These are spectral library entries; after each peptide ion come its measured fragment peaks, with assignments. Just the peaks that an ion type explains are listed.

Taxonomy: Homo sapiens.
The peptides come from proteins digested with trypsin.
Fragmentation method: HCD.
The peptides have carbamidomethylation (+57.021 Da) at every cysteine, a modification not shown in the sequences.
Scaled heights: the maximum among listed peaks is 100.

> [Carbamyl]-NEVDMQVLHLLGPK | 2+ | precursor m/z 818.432
101.071 11 Q immonium
102.055 11 E immonium
104.053 13 M immonium
110.072 17 H immonium
129.103 30 y1-H2O
130.086 11 y1-NH3
147.113 18 y1
158.056 40 b1
228.134 9 QV internal
244.166 17 y2
251.150 9 LH internal
270.072 21 b2-NH3
287.099 100 b2
301.187 47 y3
344.143 9 EVD internal
369.141 22 b3-NH3
386.168 24 b3
414.269 21 y4
484.168 14 b4-NH3
501.194 37 b4
527.356 26 y5
568.340 15 y10²⁺
625.849 14 y11²⁺
632.232 10 b5
664.415 43 y6
675.389 15 y12²⁺
739.908 10 y13²⁺
777.499 60 y7
809.918 25 precursor-NH3²⁺
876.568 47 y8
987.607 12 y9-NH3
1004.631 31 y9
1250.695 63 y11
Conf.: almost certain

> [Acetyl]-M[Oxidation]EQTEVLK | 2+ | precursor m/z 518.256
129.103 3 y1-H2O
130.086 3 y1-NH3
147.113 12 y1
162.059 8 a1
190.054 88 b1
255.098 2 b2-CH4SO
258.109 3 EQ internal
260.197 13 y2
319.097 3 b2
330.167 2 TEV internal
359.266 8 y3
423.735 2 y7²⁺
447.155 3 b3
486.257 36 precursor-CH4SO²⁺
488.309 6 y4
509.251 7 precursor-H2O²⁺
530.195 1 b4-H2O
548.202 3 b4
589.358 16 y5
659.238 6 b5-H2O
677.244 2 b5
699.405 1 y6-H2O
712.318 1 b6-CH4SO
717.417 14 y6
758.305 2 b6-H2O
776.313 1 b6
828.448 13 y7-H2O
846.459 100 y7
Conf.: almost certain